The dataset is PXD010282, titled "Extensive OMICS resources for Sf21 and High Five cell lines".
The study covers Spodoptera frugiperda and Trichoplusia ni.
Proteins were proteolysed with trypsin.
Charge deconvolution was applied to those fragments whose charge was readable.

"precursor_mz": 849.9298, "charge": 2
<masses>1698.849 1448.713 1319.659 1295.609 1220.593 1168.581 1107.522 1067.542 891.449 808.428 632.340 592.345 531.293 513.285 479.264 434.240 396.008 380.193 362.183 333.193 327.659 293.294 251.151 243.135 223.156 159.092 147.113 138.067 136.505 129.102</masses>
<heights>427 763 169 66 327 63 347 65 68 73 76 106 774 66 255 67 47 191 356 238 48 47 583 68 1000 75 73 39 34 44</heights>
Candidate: HIEVLSEMQTPTWK - 99%
Chemical formula: C76H119N19O23S; Mass error: +0.2 ppm; Backbone bonds with an ion: 10 of 13; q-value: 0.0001; Precursor neutral mass: 1697.845 Da
Fragment matches: 223.16 a2 | 531.29 y4 | 1448.71 y12 | 251.15 b2 | 1698.85 precursor | 362.18 b3-H2O | 1107.52 y9 | 1220.59 y10 | 479.26 b4 | 333.19 y2 | 380.19 b3 | 1319.66 y11 | 592.35 b5 | 632.34 y5 | 159.09 imm(W) | 808.43 b7 | 147.11 y1 | 243.14 int IE | 891.45 y7 | 434.24 y3 | 513.29 y4-H2O | 1168.58 b10 | 129.10 y1-H2O